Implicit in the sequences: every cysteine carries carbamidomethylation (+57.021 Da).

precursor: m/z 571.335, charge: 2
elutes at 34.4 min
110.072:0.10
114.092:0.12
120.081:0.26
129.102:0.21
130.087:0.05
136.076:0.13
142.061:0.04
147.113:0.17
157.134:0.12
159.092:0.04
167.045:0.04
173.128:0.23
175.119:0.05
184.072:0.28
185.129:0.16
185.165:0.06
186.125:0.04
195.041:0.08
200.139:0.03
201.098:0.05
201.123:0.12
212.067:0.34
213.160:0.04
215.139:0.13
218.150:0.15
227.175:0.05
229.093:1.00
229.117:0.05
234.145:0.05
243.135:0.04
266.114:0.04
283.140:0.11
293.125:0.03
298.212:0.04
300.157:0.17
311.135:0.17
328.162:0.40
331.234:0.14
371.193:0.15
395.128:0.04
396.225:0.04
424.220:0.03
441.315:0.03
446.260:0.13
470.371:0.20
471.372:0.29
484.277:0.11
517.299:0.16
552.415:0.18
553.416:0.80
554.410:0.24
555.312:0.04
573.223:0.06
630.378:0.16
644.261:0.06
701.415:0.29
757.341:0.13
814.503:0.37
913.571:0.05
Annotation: nothing assigned
Proposed sequence: no peptide assigned

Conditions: Digestion enzyme: trypsin. The spectra come from Q Exactive, and fragmentation was by HCD.